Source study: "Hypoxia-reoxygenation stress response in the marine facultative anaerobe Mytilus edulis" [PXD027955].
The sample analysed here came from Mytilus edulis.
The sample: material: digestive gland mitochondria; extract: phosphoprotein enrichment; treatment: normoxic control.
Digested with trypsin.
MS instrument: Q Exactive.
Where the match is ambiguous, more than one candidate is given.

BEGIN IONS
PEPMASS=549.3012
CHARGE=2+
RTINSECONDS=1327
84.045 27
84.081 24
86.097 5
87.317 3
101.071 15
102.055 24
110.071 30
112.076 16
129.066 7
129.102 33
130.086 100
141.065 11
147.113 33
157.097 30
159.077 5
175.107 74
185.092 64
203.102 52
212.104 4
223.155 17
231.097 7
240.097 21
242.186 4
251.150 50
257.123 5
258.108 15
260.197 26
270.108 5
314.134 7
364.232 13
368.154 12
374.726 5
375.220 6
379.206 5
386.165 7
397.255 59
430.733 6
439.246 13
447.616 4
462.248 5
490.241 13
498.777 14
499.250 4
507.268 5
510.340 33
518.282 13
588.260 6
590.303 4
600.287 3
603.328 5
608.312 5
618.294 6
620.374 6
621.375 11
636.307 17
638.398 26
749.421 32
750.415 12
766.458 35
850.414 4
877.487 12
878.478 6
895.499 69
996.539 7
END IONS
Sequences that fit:
  TTEQQIHLK | 99%
Formula: C47H80N14O16
Calculated mass: 1096.5877 Da
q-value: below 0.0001
From protein: F-ATPase gamma subunit (MEDL_4040, A0A8S3PYB2)
Order not fixed by the main ion series: none
Assigned peaks: immonium E-H2O (84.045); immonium K-NH3 (84.081); immonium L/I (86.097); immonium Q (101.071); immonium E (102.055); immonium H (110.071); y1-H2O (129.102); y1-NH3 (130.086); y1 (147.113); a2 (175.107); b2-H2O (185.092); b2 (203.102); IH-CO internal (223.155); TE internal (231.097); EQ-H2O internal (240.097); y2-H2O (242.186); IH internal (251.150); QQ internal (257.123); EQ internal (258.108); y2 (260.197); b3-H2O (314.134); IHL internal (364.232); EQQ-H2O internal (368.154); y6-NH3^2+ (375.220); QIH internal (379.206); EQQ internal (386.165); y3 (397.255); y7-H2O^2+ (439.246); y8^2+ (498.777); EQQI internal (499.250); QQIH internal (507.268); y4 (510.340); b5 (588.260); y5-NH3 (621.375); y5 (638.398); y6 (766.458); y7-H2O (877.487); y7-NH3 (878.478); y7 (895.499); y8 (996.539)